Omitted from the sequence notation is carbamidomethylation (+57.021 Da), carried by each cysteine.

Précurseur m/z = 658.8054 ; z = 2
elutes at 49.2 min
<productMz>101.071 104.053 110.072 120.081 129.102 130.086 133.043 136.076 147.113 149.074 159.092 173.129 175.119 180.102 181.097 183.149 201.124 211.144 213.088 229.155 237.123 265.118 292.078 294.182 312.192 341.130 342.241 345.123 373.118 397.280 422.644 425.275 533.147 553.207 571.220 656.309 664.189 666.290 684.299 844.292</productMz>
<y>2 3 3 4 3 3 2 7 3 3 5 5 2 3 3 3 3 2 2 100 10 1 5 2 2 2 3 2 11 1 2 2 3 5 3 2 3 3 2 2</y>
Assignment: MCPDCPTLLPL
Match probability: 65%
Close rivals: n/a
Precursor neutral mass: 1315.596 Da
Peak assignments:
  104.053 Imm-M
  133.043 Imm-C(cam)
  211.144 y(2)-H2O
  213.088 int. PD
  229.155 y(2)
  292.078 b(2)
  294.182 int. PTL-H2O
  312.192 int. PTL
  342.241 y(3)
  373.118 int. CPD
  425.275 int. PTLL
  533.147 int. CPDC
  571.220 int. PDCPT
  664.189 b(5)
  684.299 int. PDCPTL
  844.292 b(7)-H2O

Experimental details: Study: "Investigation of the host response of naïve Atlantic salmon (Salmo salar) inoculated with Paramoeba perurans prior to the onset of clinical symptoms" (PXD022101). Species of origin: Salmo salar. The sample: material: blood serum. The protein sample was treated with trypsin for digestion. Instrument: Q Exactive, HCD.